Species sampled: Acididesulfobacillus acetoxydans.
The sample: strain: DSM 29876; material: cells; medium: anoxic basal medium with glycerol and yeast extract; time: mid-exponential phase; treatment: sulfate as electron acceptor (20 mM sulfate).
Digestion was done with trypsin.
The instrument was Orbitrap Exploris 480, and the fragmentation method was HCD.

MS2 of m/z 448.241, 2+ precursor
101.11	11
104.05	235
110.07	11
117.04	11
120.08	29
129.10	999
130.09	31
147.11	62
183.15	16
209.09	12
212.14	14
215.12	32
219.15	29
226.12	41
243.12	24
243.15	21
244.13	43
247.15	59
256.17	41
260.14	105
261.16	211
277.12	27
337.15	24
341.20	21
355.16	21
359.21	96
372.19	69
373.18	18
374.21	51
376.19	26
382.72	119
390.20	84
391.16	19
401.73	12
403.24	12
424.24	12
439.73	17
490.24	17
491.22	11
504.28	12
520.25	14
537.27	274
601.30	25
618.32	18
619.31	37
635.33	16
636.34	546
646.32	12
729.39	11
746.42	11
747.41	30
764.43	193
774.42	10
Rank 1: MKVFENK
Conf.: 99%
Not ruled out: n/a
Explained intensity: 92%
Bonds covered: 6 of 6
Explained peaks:
- immonium K, 101.11
- immonium M, 104.05
- immonium F, 120.08
- y1-H2O, 129.10
- y1-NH3, 130.09
- y1, 147.11
- int. VF-CO, 219.15
- b2-NH3, 243.12
- y2-H2O, 243.15
- y2-NH3, 244.13
- int. VF, 247.15
- b2, 260.14
- y2, 261.16
- int. FE, 277.12
- b3-H2O, 341.20
- b3, 359.21
- y3-H2O, 372.19
- y3-NH3, 373.18
- y6-NH3 2+, 374.21
- int. VFE, 376.19
- y6 2+, 382.72
- y3, 390.20
- int. FEN, 391.16
- precursor-NH3 2+, 439.73
- int. VFEN, 490.24
- int. KVFE, 504.28
- y4-NH3, 520.25
- y4, 537.27
- y5-H2O, 618.32
- y5-NH3, 619.31
- b5, 635.33
- y5, 636.34
- y6-H2O, 746.42
- y6-NH3, 747.41
- y6, 764.43